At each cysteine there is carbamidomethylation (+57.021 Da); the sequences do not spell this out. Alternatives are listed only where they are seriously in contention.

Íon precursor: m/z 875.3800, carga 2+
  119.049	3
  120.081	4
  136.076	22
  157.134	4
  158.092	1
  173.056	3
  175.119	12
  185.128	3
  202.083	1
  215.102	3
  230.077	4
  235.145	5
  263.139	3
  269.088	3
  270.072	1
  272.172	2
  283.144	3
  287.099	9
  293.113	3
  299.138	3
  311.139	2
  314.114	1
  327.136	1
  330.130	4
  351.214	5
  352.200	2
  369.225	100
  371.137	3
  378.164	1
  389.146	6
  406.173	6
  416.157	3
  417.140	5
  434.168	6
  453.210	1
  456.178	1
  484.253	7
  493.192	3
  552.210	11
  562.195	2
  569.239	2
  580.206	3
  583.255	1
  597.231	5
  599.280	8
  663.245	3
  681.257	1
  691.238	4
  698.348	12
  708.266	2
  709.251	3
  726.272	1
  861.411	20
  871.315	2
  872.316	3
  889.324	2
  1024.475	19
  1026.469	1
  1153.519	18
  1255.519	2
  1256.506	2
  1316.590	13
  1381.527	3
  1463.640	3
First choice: GN(deam)NFYEYYVDDPPR 90%
Formula: C80H104N18O27
Mass error: +7.8 ppm
Backbone bonds with an ion: 12 of 13
Protein match: GTP cyclohydrolase 1 feedback regulatory protein (GCHFR, P30047)
Protein's organism: Homo sapiens
Neutral mass: 1748.745 Da
Residues the ladder does not order: G1-N2
Fragment ions: immonium F = 120.081; immonium Y = 136.076; y1-NH3 = 158.092; b2 = 173.056; y1 = 175.119; int(N(deam)N-CO) = 202.083; int(VD) = 215.102; int(N(deam)N) = 230.077; int(YV-CO) = 235.145; int(YV) = 263.139; b3-H2O = 269.088; b3-NH3 = 270.072; y2 = 272.172; int(FY-CO) = 283.144; b3 = 287.099; int(YE) = 293.113; int(YY-CO) = 299.138; int(FY) = 311.139; int(YY) = 327.136; int(VDD) = 330.130; y3-H2O = 351.214; y3-NH3 = 352.200; y3 = 369.225; int(YVD) = 378.164; a4 = 406.173; b4-H2O = 416.157; b4-NH3 = 417.140; b4 = 434.168; int(YEY) = 456.178; y4 = 484.253; int(YVDD) = 493.192; a5 = 569.239; b5-NH3 = 580.206; b5 = 597.231; y5 = 599.280; y6 = 698.348; b6-H2O = 708.266; b6-NH3 = 709.251; b6 = 726.272; y7 = 861.411; b7-NH3 = 872.316; y8 = 1024.475; y9 = 1153.519; y10 = 1316.590; b11 = 1381.527; y11 = 1463.640

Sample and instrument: Sample: Homo sapiens. Fragment ions were generated by HCD.